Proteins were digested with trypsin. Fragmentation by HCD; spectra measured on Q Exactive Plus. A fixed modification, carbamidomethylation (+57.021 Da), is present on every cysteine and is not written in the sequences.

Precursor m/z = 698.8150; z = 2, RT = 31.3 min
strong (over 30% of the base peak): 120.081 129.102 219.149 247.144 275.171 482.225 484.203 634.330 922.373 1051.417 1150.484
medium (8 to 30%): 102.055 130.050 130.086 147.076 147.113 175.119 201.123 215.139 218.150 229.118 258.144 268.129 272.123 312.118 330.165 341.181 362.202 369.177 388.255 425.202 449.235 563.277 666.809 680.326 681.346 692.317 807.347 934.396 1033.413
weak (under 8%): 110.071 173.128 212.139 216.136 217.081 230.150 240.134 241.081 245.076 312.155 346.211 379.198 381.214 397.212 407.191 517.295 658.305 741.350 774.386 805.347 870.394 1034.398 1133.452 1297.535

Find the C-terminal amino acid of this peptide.
Lysine (K).

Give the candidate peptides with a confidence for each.
VFVEDDENSSQK
Probability: 99%

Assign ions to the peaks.
- Imm-E, 102.055
- Imm-F, 120.081
- y1-18, 129.102
- y1-17, 130.086
- y1, 147.113
- int(VE-28), 201.123
- int(ED-28), 217.081
- a2, 219.149
- int(VE), 229.118
- int(ED), 245.076
- b2, 247.144
- y2-17, 258.144
- y2, 275.171
- b3, 346.211
- y3, 362.202
- y4, 449.235
- y5, 563.277
- y6, 692.317
- y7, 807.347
- y8, 922.373
- y9-18, 1033.413
- y9-17, 1034.398
- y9, 1051.417
- y10-17, 1133.452
- y10, 1150.484

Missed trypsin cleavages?
Count: 0.

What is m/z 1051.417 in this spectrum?
Identity of m/z 1051.417: y9 - the last 9 residues (EDDENSSQK), charge 1+.

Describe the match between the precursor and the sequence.
The theoretical value, m/z 698.8150, yields a relative error of 0.0 ppm.